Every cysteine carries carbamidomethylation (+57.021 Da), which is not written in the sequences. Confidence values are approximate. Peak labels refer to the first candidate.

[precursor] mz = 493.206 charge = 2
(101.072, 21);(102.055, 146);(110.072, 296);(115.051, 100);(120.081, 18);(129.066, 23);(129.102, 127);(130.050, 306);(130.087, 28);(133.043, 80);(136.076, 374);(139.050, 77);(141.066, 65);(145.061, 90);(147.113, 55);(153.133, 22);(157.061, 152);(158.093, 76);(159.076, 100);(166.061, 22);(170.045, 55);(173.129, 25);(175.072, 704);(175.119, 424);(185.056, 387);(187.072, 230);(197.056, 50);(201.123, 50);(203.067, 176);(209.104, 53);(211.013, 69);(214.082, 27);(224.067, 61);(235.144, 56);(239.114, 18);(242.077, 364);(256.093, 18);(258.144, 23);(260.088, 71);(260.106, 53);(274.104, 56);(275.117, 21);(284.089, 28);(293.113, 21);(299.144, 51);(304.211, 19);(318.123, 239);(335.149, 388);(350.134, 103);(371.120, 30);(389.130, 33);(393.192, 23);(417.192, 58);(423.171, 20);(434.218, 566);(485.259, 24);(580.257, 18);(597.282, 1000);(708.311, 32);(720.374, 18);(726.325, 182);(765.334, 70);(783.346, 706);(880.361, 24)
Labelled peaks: y1 175.119, y2 335.149, y3 434.218, y4 597.282, y4(2+) 299.144, y5 726.325, y6 783.346, b2 203.067, b3 260.088, b4 389.130, y1-NH3 158.093, y2-NH3 318.123, y3-NH3 417.192, y4-NH3 580.257, y5-H2O 708.311, y6-H2O 765.334, b2-H2O 185.056, b3-H2O 242.077, b4-H2O 371.120, a2 175.072, internal-SG 145.061, internal-GE-CO 159.076, internal-GE 187.072, internal-SGE-H2O 256.093, internal-VC 260.106, internal-SGE 274.104, internal-EY 293.113, internal-GEY 350.134, internal-YVC 423.171, imm(E) 102.055, imm(C(cam)) 133.043, imm(Y) 136.076
Ranked matches: {"DSGEYVCR": "99%"}
Calculated mass: 984.3971 Da
Cleavages seen: 6 of 7
Peptide ends: one end was not made by the enzyme

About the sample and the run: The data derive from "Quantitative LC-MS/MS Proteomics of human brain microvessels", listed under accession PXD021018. The sample was taken from Homo sapiens. Sample conditions: material: brain microvessels; extract: tryptic peptides (FASP). Proteins were proteolysed with trypsin. The spectra come from Q Exactive HF, and fragmentation was by HCD.